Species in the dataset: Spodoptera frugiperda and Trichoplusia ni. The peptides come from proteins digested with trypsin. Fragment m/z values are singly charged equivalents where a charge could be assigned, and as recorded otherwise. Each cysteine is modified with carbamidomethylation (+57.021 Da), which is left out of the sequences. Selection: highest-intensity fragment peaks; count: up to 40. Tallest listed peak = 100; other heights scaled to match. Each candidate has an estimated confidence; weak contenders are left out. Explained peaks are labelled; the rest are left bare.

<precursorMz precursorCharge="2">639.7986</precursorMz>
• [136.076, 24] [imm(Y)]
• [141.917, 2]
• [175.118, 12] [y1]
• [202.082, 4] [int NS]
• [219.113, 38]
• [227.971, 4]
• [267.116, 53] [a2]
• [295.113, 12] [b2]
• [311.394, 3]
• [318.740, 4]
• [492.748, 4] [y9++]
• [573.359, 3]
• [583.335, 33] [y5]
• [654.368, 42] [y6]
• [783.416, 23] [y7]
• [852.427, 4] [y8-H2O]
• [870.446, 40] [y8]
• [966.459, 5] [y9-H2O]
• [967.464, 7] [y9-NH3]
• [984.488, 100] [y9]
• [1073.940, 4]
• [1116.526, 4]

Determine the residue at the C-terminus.
Arginine, R.

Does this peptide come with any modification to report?
No, there is none to report.

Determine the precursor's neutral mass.
1277.583 Da, the result of (m/z minus 1.00728) times 2.

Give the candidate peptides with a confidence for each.
YMNSEAGTLHR (0.99)

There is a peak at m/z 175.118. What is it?
Ion: y1. m/z: 175.118. Corresponds to the last residue (R), charge 1+.